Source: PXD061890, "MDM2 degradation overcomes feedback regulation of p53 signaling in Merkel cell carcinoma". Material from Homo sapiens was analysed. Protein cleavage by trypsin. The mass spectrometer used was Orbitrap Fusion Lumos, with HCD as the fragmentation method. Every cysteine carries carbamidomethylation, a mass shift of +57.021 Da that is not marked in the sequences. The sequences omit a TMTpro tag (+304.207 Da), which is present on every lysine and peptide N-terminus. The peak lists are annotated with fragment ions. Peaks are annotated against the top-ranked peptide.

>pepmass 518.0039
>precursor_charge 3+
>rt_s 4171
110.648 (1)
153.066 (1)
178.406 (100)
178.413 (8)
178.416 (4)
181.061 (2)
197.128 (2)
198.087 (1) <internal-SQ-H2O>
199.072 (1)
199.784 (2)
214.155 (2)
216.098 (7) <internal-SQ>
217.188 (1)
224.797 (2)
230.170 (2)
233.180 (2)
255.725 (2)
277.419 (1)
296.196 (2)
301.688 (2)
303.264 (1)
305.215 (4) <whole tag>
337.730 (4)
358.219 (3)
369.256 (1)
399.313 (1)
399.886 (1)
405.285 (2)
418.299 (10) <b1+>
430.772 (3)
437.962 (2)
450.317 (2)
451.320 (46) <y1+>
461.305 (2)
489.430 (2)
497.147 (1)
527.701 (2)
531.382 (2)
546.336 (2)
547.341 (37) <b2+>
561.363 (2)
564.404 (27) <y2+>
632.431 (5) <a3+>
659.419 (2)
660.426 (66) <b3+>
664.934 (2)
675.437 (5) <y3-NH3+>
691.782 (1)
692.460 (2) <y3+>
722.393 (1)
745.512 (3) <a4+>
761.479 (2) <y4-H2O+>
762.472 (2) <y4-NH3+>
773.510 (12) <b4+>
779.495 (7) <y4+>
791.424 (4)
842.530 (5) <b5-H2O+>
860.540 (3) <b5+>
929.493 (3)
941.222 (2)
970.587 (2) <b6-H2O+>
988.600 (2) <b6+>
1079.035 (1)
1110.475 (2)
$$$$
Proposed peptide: LELISQLK (prob. 0.80); alternatively LELLSQIK (prob. 0.20)
The sequence fits with Ile and with Leu.
Observed mass: 1550.990 Da